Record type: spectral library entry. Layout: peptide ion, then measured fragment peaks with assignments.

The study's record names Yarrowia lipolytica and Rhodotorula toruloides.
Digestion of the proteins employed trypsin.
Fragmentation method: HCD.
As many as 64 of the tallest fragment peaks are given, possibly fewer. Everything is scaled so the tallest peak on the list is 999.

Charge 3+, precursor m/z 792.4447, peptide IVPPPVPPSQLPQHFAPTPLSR
110.07	16	imm(H)
126.05	33	?
167.12	11	?
169.13	15	?
175.12	13	y1
178.32	20	?
185.16	19	a2
195.11	34	?
197.13	14	?
213.16	21	b2
294.18	23	internal VPP
363.24	13	?
391.23	58	internal VPPP
394.16	13	?
443.23	11	?
513.28	39	y9++
575.82	13	?
589.81	17	?
591.65	191	?
625.84	40	y11++
638.34	38	?
657.03	25	?
663.35	13	?
670.39	78	y6
679.29	16	?
689.38	479	y19+++
698.87	34	?
700.87	11	?
711.87	19	?
715.72	19	?
721.73	999	y20+++
741.42	66	y7
747.39	35	?
774.37	37	?
783.37	12	?
800.42	16	?
838.45	33	y15++
886.97	504	y16++
888.50	51	y8
913.51	25	?
936.50	17	y17++
975.48	16	?
985.03	173	y18++
1025.56	18	y9
1033.56	153	y19++
1067.56	21	?
1082.09	57	y20++
1138.62	11	?
1250.66	45	y11
1675.87	11	y15
Match confidence: very high

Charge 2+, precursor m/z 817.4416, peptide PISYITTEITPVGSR
113.58	58	?
115.33	50	?
115.80	47	?
120.03	45	?
128.91	55	?
129.22	56	?
134.05	60	?
147.11	94	?
157.24	60	?
169.13	66	?
178.32	216	?
183.15	484	a2
211.14	297	b2
298.18	205	b3
300.73	71	?
362.21	96	?
415.23	85	?
443.23	140	b4-H2O
461.24	192	b4
515.29	160	y5
546.33	126	a5
574.32	142	b5
685.64	77	?
710.90	76	?
729.43	216	y7
858.47	161	y8
959.52	360	y9
1060.57	999	y10
1173.65	400	y11
1336.73	200	?
1423.74	762	y13
Match confidence: very high

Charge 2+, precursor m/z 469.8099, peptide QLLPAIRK
110.07	36	?
120.08	25	?
129.07	11	?
129.10	15	y1-H2O
130.09	16	y1-NH3
136.08	18	?
147.11	21	y1
169.10	13	internal PA
175.12	19	?
178.32	23	?
196.14	68	?
197.13	82	?
214.15	218	a2
224.14	161	b2-H2O
225.12	27	b2-NH3
242.15	209	b2
292.70	330	y5++
303.21	27	y2
337.22	105	b3-H2O
338.21	36	b3-NH3
349.24	73	y6++
355.23	170	b3
384.20	16	?
387.75	12	b7-H2O++
396.76	102	b7++
416.30	37	y3
438.28	16	internal PAIR
452.29	18	b4
456.29	112	?
460.81	742	prec-H2O++
461.30	452	prec-NH3++
487.33	53	y4
509.73	11	?
567.36	35	y5-NH3
569.38	28	?
584.39	999	y5
585.40	13	?
697.47	355	y6
810.55	36	y7
Match confidence: very high

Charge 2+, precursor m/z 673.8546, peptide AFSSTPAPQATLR
120.08	95	imm(F)
141.10	10	internal PA-CO
169.10	16	internal PA
171.08	21	?
175.12	17	y1
178.32	15	?
191.12	150	a2
219.11	112	b2
226.12	11	internal PQ
235.11	13	internal FS
240.10	23	?
247.14	18	?
258.11	37	?
275.14	16	?
286.12	14	?
288.13	16	b3-H2O
306.14	79	b3
311.14	19	?
329.15	29	?
343.20	65	y6++
347.16	14	?
357.16	27	?
362.17	14	?
375.17	32	b4-H2O
389.25	12	y3
427.25	85	y8++
430.21	10	?
431.19	17	?
440.19	17	?
448.22	24	?
458.20	53	?
460.29	16	y4
466.23	11	a5
468.77	41	y9-H2O++
476.21	59	b5-H2O
477.77	30	y9++
494.22	15	b5
503.28	28	?
546.79	11	?
646.84	14	?
655.84	25	?
668.37	11	y6-NH3
685.40	171	y6
756.43	54	y7
836.47	17	y8-NH3
853.49	999	y8
910.50	10	?
954.53	90	y9
1005.54	44	?
1041.57	80	y10
1092.57	14	?
1128.60	132	y11
Match confidence: very high

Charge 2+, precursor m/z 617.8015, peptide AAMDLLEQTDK
115.09	207	a2
127.09	28	?
129.10	32	y1-H2O
143.08	171	b2
147.11	41	y1
171.11	22	?
175.09	37	internal AM-CO
178.32	19	?
181.10	23	?
201.07	19	?
201.12	27	?
203.08	22	internal AM
211.14	20	?
219.08	40	internal MD-CO
226.12	110	?
229.10	89	?
244.13	37	y2-H2O
247.07	188	internal MD
262.14	59	y2
274.12	32	b3
300.15	32	?
318.11	78	internal AMD
342.20	24	internal DLL
360.16	128	internal MDL
363.19	125	y3
371.14	24	b4-H2O
371.19	97	internal LEQ
389.15	193	b4
399.22	46	?
403.20	24	?
413.24	24	?
427.24	20	?
431.20	39	internal AMDL
457.21	45	?
471.24	19	?
473.24	47	y4-H2O
474.23	111	?
484.28	21	?
491.24	159	y4
502.23	107	b5
512.31	24	?
537.76	19	y9-H2O++
538.25	27	y9-NH3++
544.28	20	?
546.77	131	y9++
582.28	22	y10++
587.26	24	?
602.28	94	y5-H2O
615.32	38	b6
620.29	525	y5
700.35	21	?
715.37	19	y6-H2O
733.37	804	y6
744.35	21	b7
820.43	64	?
846.46	481	y7
877.45	262	?
943.47	48	y8-H2O
944.46	33	y8-NH3
961.48	999	y8
990.54	70	?
1074.51	37	y9-H2O
1092.52	551	y9
1163.56	50	y10
Match confidence: very high

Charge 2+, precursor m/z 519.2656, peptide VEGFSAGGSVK
120.08	28	imm(F)
129.10	13	y1-H2O
136.07	10	?
147.11	21	y1
177.10	15	?
183.11	23	?
201.12	415	a2
229.12	335	b2
246.18	10	y2
286.14	90	b3
333.21	10	y3
385.15	12	?
390.23	16	y4
403.16	16	?
405.21	50	y9++
411.23	14	?
411.73	57	?
447.25	89	y5
451.72	12	?
469.73	11	y10++
501.25	11	?
510.26	23	prec-H2O++
587.31	10	y7-H2O
605.32	260	y7
645.30	12	?
752.39	90	y8
759.43	19	?
791.40	28	y9-H2O
809.41	999	y9
920.44	50	y10-H2O
938.46	252	y10
Match confidence: very high